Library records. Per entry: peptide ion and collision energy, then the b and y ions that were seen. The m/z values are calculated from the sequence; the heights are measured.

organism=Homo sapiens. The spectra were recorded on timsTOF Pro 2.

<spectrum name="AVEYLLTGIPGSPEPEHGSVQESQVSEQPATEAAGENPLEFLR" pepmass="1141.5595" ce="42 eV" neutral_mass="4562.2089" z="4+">
<peaks>
<pt mz="171.113" intensity="771" annotation="b2"/>
<pt mz="175.119" intensity="1000" annotation="y1"/>
<pt mz="300.155" intensity="558" annotation="b3"/>
<pt mz="435.271" intensity="320" annotation="y3"/>
<pt mz="463.219" intensity="558" annotation="b4"/>
<pt mz="564.314" intensity="418" annotation="y4"/>
<pt mz="576.303" intensity="615" annotation="b5"/>
<pt mz="673.341" intensity="377" annotation="y12++"/>
<pt mz="689.387" intensity="385" annotation="b6"/>
<pt mz="774.451" intensity="434" annotation="y6"/>
<pt mz="790.435" intensity="697" annotation="b7"/>
<pt mz="807.910" intensity="492" annotation="y15++"/>
<pt mz="847.456" intensity="517" annotation="b8"/>
<pt mz="888.494" intensity="713" annotation="y7"/>
<pt mz="960.540" intensity="377" annotation="b9"/>
<pt mz="1017.513" intensity="385" annotation="b20++"/>
<pt mz="1017.536" intensity="434" annotation="y8"/>
<pt mz="1074.558" intensity="508" annotation="y9"/>
<pt mz="1145.595" intensity="533" annotation="y10"/>
<pt mz="1216.632" intensity="484" annotation="y11"/>
<pt mz="1253.608" intensity="402" annotation="b24++"/>
<pt mz="1345.675" intensity="246" annotation="y12"/>
<pt mz="1346.659" intensity="98" annotation="b26++"/>
<pt mz="1446.722" intensity="90" annotation="y13"/>
<pt mz="1517.759" intensity="156" annotation="y14"/>
<pt mz="1614.812" intensity="410" annotation="y15"/>
<pt mz="1742.871" intensity="443" annotation="y16"/>
<pt mz="1958.945" intensity="82" annotation="y18"/>
</peaks>
</spectrum>

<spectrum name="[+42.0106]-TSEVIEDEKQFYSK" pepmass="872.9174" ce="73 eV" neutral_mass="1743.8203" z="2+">
<peaks>
<pt mz="231.098" intensity="308" annotation="b2"/>
<pt mz="234.145" intensity="260" annotation="y2"/>
<pt mz="360.140" intensity="942" annotation="b3"/>
<pt mz="397.208" intensity="322" annotation="y3"/>
<pt mz="459.209" intensity="1000" annotation="b4"/>
<pt mz="544.277" intensity="240" annotation="y4"/>
<pt mz="572.293" intensity="553" annotation="b5"/>
<pt mz="672.335" intensity="515" annotation="y5"/>
<pt mz="800.430" intensity="365" annotation="y6"/>
<pt mz="816.362" intensity="163" annotation="b7"/>
<pt mz="929.473" intensity="269" annotation="y7"/>
<pt mz="1044.500" intensity="452" annotation="y8"/>
<pt mz="1173.542" intensity="418" annotation="y9"/>
<pt mz="1201.558" intensity="274" annotation="b10"/>
<pt mz="1286.626" intensity="317" annotation="y10"/>
<pt mz="1348.627" intensity="207" annotation="b11"/>
<pt mz="1385.695" intensity="610" annotation="y11"/>
<pt mz="1511.690" intensity="255" annotation="b12"/>
<pt mz="1514.737" intensity="240" annotation="y12"/>
<pt mz="1601.769" intensity="87" annotation="y13"/>
</peaks>
</spectrum>

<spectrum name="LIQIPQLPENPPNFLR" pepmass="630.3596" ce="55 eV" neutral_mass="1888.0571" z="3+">
<peaks>
<pt mz="175.119" intensity="644" annotation="y1"/>
<pt mz="227.175" intensity="760" annotation="b2"/>
<pt mz="288.203" intensity="115" annotation="y2"/>
<pt mz="355.234" intensity="375" annotation="b3"/>
<pt mz="372.214" intensity="519" annotation="y6++"/>
<pt mz="429.235" intensity="461" annotation="y7++"/>
<pt mz="468.318" intensity="510" annotation="b4"/>
<pt mz="549.314" intensity="394" annotation="y4"/>
<pt mz="565.371" intensity="692" annotation="b5"/>
<pt mz="646.367" intensity="577" annotation="y5"/>
<pt mz="693.429" intensity="529" annotation="b6"/>
<pt mz="743.420" intensity="654" annotation="y6"/>
<pt mz="806.513" intensity="423" annotation="b7"/>
<pt mz="857.463" intensity="827" annotation="y7"/>
<pt mz="986.505" intensity="240" annotation="y8"/>
<pt mz="1083.558" intensity="1000" annotation="y9"/>
<pt mz="1196.642" intensity="433" annotation="y10"/>
<pt mz="1324.701" intensity="433" annotation="y11"/>
<pt mz="1421.754" intensity="202" annotation="y12"/>
</peaks>
</spectrum>

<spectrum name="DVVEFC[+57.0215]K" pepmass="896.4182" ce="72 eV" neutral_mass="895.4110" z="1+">
<peaks>
<pt mz="215.103" intensity="488" annotation="b2"/>
<pt mz="307.143" intensity="1000" annotation="y2"/>
<pt mz="314.171" intensity="475" annotation="b3"/>
<pt mz="443.214" intensity="506" annotation="b4"/>
<pt mz="454.212" intensity="425" annotation="y3"/>
<pt mz="583.254" intensity="825" annotation="y4"/>
<pt mz="590.282" intensity="413" annotation="b5"/>
<pt mz="750.313" intensity="363" annotation="b6"/>
</peaks>
</spectrum>